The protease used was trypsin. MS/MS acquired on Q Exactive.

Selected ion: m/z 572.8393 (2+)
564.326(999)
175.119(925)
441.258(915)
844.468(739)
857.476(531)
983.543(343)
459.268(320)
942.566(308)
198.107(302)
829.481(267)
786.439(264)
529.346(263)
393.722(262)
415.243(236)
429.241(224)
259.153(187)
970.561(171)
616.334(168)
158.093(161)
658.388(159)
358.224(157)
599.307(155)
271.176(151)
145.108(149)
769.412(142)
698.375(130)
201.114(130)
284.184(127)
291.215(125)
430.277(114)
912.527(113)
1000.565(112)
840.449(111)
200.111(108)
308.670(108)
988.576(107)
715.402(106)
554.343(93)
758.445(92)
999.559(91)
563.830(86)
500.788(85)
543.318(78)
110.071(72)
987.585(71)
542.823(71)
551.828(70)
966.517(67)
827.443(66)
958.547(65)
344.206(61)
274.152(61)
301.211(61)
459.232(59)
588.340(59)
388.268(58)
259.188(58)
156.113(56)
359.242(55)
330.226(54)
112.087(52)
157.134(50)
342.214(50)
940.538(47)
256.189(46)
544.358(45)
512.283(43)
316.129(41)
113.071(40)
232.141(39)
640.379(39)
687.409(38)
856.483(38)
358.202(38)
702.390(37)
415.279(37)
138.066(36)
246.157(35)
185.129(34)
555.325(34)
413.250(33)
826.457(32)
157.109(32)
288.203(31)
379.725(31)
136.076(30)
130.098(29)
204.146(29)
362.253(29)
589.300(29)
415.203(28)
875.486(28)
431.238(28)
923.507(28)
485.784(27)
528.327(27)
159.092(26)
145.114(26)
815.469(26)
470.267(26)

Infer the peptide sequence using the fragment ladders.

Neutral precursor mass: 1143.664 Da, from m/z 572.8393 at charge 2+.

y series (read from the C-terminus; start 19.018, water plus a proton):
y1 175.119: +156.101 = R
y2 288.203: +113.084 = L/I
y3 359.242: +71.039 = A
y4 430.277: +71.035 = A
y5 529.346: +99.069 = V
y6 658.388: +129.042 = E
y7 844.468: +186.080 = W
MH+ - last y ion: 300.20 = R with the terminal +144.10

b ladder as read from the N-terminus, with a proton (1.007) as the base:
b1 301.211: +300.204 = R with the terminal +144.10
b3 616.334: +315.123 = a mass that would fit E + W
b4 715.402: +99.068 = V
b5 786.439: +71.037 = A
b6 857.476: +71.037 = A
b7 970.561: +113.085 = L/I
Mass difference, last b ion to MH+ minus H2O: 156.10 = R

[iTRAQ4plex]-RWEVAALR is the matched peptide, and its calculated mass is 1143.663 Da. Telling L from I takes more than these masses.

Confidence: secure
Interpreted peaks: {"p-NH3++": 564.326, "y1": 175.119, "y7": 844.468, "b6": 857.476, "a7": 942.566, "a6": 829.481, "b5": 786.439, "y5": 529.346, "b5++": 393.722, "b6++": 429.241, "b7": 970.561, "b3": 616.334, "y1-NH3": 158.093, "y6": 658.388, "b3-NH3": 599.307, "y2-NH3": 271.176, "whole tag": 145.108, "b5-NH3": 769.412, "b4-NH3": 698.375, "y4": 430.277, "b6-NH3": 840.449, "b4": 715.402, "a5": 758.445, "p-H2O++": 563.830, "y7-NH3": 827.443, "b1": 301.211, "a3": 588.340, "y3": 359.242, "imm(R-NH3)": 112.087, "internal AL-CO": 157.134, "y3-NH3": 342.214, "internal WE": 316.129, "y6-H2O": 640.379, "a4": 687.409, "b4++": 358.202, "internal AL": 185.129, "y4-NH3": 413.250, "y7-H2O": 826.457, "y1-H2O": 157.109, "y2": 288.203, "b7++": 485.784, "imm(W)": 159.092, "b2-NH3": 470.267}